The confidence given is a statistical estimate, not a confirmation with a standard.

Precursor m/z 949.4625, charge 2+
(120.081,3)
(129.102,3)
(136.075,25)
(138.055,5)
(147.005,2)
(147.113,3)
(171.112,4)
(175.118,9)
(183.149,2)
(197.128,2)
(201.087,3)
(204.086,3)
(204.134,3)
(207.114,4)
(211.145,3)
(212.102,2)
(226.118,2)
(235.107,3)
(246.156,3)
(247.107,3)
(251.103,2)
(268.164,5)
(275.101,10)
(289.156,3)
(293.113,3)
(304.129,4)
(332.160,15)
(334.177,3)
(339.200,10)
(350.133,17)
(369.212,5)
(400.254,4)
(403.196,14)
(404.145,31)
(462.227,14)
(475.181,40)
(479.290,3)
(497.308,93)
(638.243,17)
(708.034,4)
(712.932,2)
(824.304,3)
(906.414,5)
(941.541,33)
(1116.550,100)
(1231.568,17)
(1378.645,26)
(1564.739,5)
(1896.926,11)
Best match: VAYSVFDPLSELDSEAR (confidence 99%)
Modifications: none | Elemental formula: C84H128N20O30 | Theoretical neutral mass: 1896.9105 Da | Mass error: -0.0 ppm | Bond coverage: 9 of 16 | Neutral mass: 1896.910 Da | Residues whose order the peaks leave open: V1-A2, S4-V5, P8-L9, S10-D13, S14-E15
Fragment matches:
120.081	immonium F
136.075	immonium Y
171.112	b2
175.118	y1
246.156	y2
334.177	b3
403.196	b4-18
462.227	y4
906.414	y8
1116.550	y10
1231.568	y11
1378.645	y12
1564.739	y14

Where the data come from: The sample derives from Apis mellifera. Protease for the digest: trypsin. The instrument in this experiment was Q Exactive.